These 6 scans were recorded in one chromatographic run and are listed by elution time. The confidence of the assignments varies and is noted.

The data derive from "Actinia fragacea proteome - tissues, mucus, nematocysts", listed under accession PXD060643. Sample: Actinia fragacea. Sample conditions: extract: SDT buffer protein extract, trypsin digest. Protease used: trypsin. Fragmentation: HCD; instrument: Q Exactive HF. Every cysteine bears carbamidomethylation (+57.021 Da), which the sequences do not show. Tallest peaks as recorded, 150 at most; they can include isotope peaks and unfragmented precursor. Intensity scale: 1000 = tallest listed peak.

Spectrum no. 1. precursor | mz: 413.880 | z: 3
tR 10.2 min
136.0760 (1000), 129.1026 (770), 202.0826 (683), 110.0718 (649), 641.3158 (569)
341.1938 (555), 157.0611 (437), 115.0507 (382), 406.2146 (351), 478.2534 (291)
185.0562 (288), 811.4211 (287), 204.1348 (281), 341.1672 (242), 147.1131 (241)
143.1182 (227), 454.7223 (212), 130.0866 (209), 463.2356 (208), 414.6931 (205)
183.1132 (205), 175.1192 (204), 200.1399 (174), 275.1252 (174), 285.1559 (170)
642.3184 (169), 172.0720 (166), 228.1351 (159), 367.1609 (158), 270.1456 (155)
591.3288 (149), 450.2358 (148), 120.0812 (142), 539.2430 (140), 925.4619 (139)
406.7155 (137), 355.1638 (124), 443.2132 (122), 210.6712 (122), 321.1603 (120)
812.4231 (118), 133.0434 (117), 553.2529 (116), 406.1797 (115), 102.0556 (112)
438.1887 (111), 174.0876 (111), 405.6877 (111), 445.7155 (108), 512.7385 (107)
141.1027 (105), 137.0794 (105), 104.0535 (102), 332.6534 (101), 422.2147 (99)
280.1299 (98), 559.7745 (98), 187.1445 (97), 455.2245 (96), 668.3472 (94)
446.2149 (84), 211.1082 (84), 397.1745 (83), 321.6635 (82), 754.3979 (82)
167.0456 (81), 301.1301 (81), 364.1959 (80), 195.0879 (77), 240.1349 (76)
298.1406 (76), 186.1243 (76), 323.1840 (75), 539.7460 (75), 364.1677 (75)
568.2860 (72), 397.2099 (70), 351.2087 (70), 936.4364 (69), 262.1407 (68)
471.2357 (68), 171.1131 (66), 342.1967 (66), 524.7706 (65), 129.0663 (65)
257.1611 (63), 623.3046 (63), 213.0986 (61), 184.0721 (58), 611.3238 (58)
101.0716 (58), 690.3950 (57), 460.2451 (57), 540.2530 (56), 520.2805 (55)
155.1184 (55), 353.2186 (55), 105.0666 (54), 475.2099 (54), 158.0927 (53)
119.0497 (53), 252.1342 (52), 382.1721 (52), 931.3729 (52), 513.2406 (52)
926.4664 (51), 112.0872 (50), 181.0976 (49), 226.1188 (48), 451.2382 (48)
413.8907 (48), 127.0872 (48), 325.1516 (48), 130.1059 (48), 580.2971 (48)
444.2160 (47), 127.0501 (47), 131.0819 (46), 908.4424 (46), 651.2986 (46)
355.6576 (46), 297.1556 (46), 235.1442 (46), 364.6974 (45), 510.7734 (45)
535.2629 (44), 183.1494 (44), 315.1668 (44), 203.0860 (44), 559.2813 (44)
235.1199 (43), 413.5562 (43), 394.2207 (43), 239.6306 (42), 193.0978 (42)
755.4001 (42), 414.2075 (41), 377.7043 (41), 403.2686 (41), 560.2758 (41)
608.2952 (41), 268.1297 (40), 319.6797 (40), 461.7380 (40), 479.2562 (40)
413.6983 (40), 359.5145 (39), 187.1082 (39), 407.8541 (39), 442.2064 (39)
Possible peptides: unassigned

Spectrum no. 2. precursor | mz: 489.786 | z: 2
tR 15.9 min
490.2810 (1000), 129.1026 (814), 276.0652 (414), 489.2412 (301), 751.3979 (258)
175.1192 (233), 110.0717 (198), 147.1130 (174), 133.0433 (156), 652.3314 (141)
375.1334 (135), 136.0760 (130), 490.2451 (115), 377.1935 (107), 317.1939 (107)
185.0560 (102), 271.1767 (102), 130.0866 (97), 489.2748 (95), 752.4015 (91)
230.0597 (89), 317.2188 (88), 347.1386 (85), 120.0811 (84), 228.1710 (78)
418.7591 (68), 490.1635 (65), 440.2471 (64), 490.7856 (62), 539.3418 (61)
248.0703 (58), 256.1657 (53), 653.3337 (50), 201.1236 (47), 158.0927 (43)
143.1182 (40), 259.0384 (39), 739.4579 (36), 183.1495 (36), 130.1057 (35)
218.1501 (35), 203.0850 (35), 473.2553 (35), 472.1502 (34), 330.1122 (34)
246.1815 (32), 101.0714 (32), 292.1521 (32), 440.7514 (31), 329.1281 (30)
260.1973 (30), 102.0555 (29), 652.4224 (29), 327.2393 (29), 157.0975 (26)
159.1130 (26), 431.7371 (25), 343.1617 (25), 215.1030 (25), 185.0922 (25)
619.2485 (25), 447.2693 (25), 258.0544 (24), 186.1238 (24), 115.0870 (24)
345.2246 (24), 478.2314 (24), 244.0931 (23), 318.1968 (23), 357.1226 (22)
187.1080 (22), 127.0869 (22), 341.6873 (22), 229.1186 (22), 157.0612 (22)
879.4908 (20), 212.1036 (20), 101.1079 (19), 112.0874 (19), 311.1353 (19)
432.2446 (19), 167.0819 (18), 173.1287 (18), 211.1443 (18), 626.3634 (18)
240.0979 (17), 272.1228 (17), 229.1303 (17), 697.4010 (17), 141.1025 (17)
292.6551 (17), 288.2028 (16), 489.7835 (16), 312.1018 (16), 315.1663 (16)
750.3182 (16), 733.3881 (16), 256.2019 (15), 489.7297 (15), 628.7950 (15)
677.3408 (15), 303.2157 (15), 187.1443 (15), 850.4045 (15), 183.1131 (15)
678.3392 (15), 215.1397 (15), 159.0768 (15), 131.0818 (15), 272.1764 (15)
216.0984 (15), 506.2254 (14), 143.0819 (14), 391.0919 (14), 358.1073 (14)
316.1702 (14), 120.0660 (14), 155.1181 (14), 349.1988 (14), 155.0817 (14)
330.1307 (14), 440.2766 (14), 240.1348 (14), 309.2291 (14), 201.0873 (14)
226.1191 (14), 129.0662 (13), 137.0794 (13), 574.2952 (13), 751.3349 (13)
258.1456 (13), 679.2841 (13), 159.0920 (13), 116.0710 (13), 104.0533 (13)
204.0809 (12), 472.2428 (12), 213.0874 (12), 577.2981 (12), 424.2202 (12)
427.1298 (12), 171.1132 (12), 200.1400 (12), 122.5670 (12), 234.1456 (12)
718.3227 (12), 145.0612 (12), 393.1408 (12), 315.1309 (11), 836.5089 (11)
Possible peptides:
- VKVYGDGLK 95%
Chemical formula: C45H75N11O13; Share of listed intensity explained: 29%; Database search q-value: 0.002; From protein: Filamin-A-like (LOC116305872, A0A6P8IWE9)
Peak annotations: 101.1079 immonium K, 129.1026 y1-H2O, 130.0866 y1-NH3, 130.1057 y1-H2O 13C, 136.0760 immonium Y, 137.0794 immonium Y 13C, 147.1130 y1, 211.1443 b2-NH3, 228.1710 b2, 260.1973 y2, 309.2291 b3-H2O, 317.2188 y3, 327.2393 b3, 343.1617 internal GDGL, 393.1408 internal YGDG, 431.7371 y8-NH3++, 432.2446 y4, 440.2471 y8++, 440.7514 y8++ 13C, 472.2428 y5-NH3, 489.7835 precursor++, 652.3314 y6, 653.3337 y6 13C, 733.3881 y7-H2O, 751.3979 y7, 752.4015 y7 13C, 879.4908 y8

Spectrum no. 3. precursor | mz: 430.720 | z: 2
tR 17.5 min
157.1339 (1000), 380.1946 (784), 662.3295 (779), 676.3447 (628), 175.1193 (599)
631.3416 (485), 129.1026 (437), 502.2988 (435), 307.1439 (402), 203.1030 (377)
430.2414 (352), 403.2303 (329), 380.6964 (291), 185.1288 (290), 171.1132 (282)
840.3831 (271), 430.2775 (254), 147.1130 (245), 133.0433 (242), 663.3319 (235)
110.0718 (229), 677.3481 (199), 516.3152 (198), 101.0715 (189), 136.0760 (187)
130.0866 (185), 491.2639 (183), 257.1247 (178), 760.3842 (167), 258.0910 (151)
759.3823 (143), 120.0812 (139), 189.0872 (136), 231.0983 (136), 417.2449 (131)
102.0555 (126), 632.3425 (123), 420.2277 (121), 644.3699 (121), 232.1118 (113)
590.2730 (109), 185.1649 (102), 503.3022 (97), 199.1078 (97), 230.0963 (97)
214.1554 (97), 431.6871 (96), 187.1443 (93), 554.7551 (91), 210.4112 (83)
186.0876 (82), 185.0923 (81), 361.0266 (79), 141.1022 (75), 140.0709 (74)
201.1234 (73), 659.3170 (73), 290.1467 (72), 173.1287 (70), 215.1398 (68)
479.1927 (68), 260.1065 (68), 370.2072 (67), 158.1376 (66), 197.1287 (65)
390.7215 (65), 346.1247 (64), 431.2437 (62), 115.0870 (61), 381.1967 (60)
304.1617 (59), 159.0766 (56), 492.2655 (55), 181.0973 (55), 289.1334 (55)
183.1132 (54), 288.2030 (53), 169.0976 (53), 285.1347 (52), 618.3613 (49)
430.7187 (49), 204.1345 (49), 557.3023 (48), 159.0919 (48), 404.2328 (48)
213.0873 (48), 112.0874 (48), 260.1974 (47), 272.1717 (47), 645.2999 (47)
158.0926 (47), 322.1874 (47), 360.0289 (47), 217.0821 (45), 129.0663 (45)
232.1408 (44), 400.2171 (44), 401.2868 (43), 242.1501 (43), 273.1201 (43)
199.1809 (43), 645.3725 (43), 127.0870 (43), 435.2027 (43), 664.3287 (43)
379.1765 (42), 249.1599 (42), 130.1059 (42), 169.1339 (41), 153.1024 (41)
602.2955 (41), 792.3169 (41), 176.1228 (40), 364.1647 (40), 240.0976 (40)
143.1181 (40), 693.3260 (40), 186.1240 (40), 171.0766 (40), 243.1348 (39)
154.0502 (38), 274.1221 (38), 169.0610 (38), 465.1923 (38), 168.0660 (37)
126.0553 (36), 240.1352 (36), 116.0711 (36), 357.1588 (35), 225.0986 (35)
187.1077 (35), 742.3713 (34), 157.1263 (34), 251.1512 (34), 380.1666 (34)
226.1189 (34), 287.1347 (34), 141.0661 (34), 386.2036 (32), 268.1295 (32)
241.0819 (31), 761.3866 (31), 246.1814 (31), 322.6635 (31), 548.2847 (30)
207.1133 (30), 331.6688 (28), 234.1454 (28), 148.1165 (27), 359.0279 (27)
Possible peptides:
- TPCVIDR 98%
Chemical formula: C35H61N11O12S; Share of listed intensity explained: 28%; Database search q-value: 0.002; From protein: Plexin-A4-like (LOC116299887, A0A6P8IDP2)
Peak annotations: 112.0874 immonium R-NH3, 133.0433 immonium C(cam), 158.0926 y1-NH3, 171.1132 a2, 175.1193 y1, 176.1228 y1 13C, 181.0973 b2-H2O, 199.1078 b2, 273.1201 y2-NH3, 290.1467 y2, 322.6635 y5-H2O++, 331.6688 y5++, 357.1588 internal PCV, 380.1946 y6++, 380.6964 y6++ 13C, 381.1967 y6++ 13C2, 386.2036 y3-NH3, 403.2303 y3, 404.2328 y3 13C, 430.7187 precursor++, 502.2988 y4, 503.3022 y4 13C, 645.2999 y5-NH3, 662.3295 y5, 663.3319 y5 13C, 759.3823 y6

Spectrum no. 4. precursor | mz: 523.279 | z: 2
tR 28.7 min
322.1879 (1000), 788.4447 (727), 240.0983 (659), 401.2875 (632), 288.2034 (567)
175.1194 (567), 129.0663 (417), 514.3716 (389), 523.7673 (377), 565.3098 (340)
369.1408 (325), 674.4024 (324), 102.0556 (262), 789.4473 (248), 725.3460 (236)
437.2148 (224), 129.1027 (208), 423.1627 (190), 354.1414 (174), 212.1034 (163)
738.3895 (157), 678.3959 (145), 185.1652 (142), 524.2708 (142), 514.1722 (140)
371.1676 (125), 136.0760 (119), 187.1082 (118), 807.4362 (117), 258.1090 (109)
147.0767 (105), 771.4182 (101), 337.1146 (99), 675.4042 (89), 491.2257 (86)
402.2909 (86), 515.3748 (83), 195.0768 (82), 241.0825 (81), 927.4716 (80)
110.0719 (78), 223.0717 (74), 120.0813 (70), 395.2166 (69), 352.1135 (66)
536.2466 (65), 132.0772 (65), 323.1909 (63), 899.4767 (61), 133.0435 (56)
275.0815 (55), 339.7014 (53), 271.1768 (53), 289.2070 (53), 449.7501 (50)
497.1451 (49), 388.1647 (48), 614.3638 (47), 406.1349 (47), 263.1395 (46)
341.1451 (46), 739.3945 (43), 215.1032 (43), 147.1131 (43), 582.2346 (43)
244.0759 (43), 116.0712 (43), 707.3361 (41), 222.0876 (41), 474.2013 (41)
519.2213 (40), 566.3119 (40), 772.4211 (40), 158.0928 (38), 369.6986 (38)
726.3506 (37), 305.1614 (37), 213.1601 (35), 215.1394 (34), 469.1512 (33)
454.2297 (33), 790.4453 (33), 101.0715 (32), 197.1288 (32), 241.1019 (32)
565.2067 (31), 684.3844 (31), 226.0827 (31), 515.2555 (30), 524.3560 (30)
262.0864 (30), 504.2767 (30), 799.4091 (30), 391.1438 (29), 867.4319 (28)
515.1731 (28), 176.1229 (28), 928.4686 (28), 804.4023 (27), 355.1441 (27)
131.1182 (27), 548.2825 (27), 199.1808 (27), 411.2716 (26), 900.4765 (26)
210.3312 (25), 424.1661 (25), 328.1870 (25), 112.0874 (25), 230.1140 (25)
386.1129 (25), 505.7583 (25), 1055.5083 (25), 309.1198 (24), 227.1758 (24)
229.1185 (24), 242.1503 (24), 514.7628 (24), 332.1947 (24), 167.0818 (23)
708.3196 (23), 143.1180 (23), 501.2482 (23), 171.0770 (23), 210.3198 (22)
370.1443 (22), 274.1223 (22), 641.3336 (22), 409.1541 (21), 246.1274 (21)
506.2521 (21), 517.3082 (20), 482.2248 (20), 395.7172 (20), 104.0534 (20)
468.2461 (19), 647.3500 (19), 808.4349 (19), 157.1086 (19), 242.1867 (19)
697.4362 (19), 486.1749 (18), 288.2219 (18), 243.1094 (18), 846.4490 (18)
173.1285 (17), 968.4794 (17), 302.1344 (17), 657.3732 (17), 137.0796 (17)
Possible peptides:
- EQNCLIIR 98%
Chemical formula: C43H76N14O14S; Share of listed intensity explained: 43%; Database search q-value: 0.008; From protein: Heat shock protein HSP 90-alpha-like (LOC116301725, A0A6P8IJR4)
Peak annotations: 101.0715 immonium Q, 102.0556 a1, 112.0874 immonium R-NH3, 133.0435 immonium C(cam), 157.1086 y1-H2O, 158.0928 y1-NH3, 175.1194 y1, 176.1229 y1 13C, 199.1808 internal LI-CO, 227.1758 internal LI, 230.1140 a2, 240.0983 b2-H2O, 241.0825 b2-NH3, 241.1019 b2-H2O 13C, 243.1094 internal QN, 246.1274 internal CL-CO, 258.1090 b2, 271.1768 y2-NH3, 274.1223 internal CL, 275.0815 internal NC, 288.2034 y2, 289.2070 y2 13C, 354.1414 b3-H2O, 355.1441 b3-H2O 13C, 388.1647 internal NCL, 401.2875 y3, 402.2909 y3 13C, 501.2482 internal NCLI, 514.1722 b4-H2O, 514.3716 y4, 514.7628 precursor-NH3++, 515.1731 b4-H2O 13C, 657.3732 y5-NH3, 674.4024 y5, 675.4042 y5 13C, 771.4182 y6-NH3, 772.4211 y6-NH3 13C, 788.4447 y6, 789.4473 y6 13C, 790.4453 y6 13C2, 899.4767 y7-NH3, 900.4765 y7-NH3 13C

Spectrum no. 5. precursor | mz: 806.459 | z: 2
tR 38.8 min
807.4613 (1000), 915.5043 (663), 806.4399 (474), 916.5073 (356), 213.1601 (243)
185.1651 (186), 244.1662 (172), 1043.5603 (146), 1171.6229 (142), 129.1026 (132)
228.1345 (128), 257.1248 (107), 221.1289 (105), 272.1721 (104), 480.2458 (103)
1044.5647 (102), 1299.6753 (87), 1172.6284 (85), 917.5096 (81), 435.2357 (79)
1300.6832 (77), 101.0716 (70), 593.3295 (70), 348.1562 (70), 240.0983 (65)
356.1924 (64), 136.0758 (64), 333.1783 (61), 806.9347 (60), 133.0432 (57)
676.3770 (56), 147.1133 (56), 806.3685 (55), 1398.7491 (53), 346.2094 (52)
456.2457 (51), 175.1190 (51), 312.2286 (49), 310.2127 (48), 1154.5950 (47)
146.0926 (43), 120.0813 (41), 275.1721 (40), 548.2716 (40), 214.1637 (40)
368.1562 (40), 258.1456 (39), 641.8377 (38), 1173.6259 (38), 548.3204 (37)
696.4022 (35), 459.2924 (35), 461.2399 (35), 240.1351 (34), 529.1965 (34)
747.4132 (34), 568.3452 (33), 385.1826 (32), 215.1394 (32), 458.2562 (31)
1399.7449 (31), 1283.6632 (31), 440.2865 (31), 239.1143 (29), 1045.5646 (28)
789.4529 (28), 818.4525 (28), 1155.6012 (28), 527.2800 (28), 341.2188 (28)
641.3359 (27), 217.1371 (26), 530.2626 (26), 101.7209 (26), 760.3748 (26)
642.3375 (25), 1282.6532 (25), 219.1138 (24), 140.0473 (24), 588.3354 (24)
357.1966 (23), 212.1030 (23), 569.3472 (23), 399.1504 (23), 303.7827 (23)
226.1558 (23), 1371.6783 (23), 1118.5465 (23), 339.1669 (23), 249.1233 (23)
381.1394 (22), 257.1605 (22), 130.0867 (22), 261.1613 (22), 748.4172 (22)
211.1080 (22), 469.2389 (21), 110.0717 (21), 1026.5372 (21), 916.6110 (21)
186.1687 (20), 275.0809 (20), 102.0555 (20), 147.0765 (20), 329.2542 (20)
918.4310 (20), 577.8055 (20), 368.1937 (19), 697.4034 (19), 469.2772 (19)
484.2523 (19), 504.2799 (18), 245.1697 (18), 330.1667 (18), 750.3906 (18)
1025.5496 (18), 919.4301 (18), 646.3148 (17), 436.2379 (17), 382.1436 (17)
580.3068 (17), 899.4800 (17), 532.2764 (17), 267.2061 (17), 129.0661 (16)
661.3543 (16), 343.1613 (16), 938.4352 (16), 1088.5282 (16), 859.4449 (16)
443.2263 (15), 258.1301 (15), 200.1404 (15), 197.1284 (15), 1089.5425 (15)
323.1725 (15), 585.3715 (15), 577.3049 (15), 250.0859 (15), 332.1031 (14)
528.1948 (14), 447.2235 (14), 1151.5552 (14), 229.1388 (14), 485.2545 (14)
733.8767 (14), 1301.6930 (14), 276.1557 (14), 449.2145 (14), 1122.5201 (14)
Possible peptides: not identified

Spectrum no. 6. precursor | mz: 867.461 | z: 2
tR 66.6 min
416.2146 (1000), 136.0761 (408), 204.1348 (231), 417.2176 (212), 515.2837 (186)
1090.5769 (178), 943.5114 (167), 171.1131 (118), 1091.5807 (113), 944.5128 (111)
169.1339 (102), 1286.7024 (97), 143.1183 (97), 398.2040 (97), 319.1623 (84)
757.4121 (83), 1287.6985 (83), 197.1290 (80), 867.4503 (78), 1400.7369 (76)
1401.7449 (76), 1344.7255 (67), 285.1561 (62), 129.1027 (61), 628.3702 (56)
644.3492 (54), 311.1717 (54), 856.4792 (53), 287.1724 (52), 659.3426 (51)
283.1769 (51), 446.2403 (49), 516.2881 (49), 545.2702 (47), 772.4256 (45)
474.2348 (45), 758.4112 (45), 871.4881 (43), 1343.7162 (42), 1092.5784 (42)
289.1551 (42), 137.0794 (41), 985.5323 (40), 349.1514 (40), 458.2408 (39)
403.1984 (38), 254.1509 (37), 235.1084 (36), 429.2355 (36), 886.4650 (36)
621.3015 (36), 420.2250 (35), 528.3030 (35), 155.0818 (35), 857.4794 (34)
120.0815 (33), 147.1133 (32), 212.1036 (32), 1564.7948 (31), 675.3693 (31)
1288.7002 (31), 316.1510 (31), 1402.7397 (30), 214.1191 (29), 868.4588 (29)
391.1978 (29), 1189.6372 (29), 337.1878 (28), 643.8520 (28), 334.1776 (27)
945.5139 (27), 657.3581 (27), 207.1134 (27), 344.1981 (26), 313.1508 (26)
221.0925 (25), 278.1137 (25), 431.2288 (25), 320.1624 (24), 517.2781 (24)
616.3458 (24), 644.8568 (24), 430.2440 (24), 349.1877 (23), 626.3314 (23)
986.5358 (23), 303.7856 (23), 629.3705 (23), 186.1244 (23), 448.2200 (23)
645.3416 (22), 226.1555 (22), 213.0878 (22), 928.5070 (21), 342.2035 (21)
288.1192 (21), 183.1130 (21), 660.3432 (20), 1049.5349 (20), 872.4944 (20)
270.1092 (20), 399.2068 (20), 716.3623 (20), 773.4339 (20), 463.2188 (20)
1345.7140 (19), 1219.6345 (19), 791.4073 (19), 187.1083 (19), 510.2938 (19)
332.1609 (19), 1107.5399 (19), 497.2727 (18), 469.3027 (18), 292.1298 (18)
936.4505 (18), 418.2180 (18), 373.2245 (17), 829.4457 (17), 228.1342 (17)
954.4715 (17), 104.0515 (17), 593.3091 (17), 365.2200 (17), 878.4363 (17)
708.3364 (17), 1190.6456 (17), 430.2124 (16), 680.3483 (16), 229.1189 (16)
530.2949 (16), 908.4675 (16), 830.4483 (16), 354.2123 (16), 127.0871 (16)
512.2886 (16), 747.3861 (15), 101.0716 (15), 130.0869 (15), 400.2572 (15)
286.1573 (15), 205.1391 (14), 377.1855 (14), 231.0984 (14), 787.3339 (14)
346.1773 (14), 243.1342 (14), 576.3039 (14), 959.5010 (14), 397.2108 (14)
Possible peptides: unassigned